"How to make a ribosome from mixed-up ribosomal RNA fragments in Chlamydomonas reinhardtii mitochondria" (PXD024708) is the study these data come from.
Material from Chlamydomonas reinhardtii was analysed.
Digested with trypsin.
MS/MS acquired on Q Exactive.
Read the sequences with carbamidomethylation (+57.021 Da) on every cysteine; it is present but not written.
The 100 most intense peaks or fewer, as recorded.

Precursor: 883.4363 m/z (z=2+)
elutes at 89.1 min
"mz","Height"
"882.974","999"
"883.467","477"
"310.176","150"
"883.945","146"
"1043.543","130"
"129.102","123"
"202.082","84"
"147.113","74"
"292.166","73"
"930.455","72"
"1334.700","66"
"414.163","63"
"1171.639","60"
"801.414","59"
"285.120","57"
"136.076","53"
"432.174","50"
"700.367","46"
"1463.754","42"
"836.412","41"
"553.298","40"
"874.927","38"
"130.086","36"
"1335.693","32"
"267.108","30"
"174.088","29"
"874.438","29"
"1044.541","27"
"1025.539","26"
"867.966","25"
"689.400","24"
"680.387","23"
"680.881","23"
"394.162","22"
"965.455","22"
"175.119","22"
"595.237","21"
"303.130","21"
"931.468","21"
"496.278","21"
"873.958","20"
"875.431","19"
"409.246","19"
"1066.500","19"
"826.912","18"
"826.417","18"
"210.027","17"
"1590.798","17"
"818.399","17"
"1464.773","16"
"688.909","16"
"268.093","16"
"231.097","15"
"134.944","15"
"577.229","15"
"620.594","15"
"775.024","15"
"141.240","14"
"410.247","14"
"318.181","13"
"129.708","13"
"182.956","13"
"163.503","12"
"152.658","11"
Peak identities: y2 = 310.176, y9 = 1043.543, y1-H2O = 129.102, b2 = 202.082, y1 = 147.113, y2-H2O = 292.166, y8 = 930.455, y11 = 1334.700, b4-H2O = 414.163, y10 = 1171.639, y7 = 801.414, b3-H2O = 285.120, immonium Y = 136.076, b4 = 432.174, y6 = 700.367, y12 = 1463.754, b7 = 836.412, y5 = 553.298, prec-NH3^2 = 874.927, y1-NH3 = 130.086, y11 isotope = 1335.693, a2 = 174.088, prec-H2O^2 = 874.438, y9 isotope = 1044.541, y9-H2O = 1025.539, internal-TEY = 394.162, b8 = 965.455, b5 = 595.237, b3 = 303.130, y4 = 496.278, prec-NH3^2 isotope = 875.431, y3 = 409.246, b9 = 1066.500, y14^2 isotope = 826.912, y14^2 = 826.417, b7-H2O = 818.399, internal-TE = 231.097, b5-H2O = 577.229
Likeliest peptide: NSTEYKLETFGSVYK (99%)
Calculated mass: 1764.8570 Da
Precursor error: +0.6 ppm
Explained intensity: 46%
Source protein: 40S ribosomal protein S7 (CHLRE_12g498900v5, A8JGI9)
Protein's organism: Chlamydomonas reinhardtii
Observed mass: 1764.858 Da
Residues the ladder does not order: none